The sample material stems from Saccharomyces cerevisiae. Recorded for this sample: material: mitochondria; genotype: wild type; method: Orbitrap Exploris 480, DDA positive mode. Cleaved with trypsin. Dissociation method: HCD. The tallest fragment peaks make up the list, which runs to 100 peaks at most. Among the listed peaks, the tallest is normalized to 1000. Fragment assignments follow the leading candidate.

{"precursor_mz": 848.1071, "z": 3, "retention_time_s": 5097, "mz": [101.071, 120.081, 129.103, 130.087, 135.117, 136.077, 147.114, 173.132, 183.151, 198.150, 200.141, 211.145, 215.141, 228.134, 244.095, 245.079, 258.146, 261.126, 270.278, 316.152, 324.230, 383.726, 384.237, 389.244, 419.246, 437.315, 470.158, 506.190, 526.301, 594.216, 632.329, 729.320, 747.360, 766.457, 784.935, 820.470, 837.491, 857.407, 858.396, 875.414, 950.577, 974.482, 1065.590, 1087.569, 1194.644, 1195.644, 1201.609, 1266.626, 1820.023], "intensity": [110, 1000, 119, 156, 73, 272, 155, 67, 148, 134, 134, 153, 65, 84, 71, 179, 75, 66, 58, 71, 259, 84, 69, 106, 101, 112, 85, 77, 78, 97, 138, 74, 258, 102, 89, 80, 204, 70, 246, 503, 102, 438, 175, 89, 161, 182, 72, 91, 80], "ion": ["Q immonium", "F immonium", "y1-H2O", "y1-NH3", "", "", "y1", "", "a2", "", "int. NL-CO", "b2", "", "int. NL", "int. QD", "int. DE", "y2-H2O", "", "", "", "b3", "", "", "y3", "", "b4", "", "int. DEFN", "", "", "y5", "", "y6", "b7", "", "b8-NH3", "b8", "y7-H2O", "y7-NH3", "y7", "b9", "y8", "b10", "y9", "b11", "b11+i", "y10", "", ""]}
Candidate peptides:
1) PLLLSQNALDEFNLVQDQDLEK - confident
Chemical formula: C112H180N28O39
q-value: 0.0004
Source protein: Protein adenylyltransferase SelO, mitochondrial (FMP40, Q08968)
Taxon: Saccharomyces cerevisiae
Residues whose order the peaks leave open: P1-L2, S5-N7, Q18-D19, L20-E21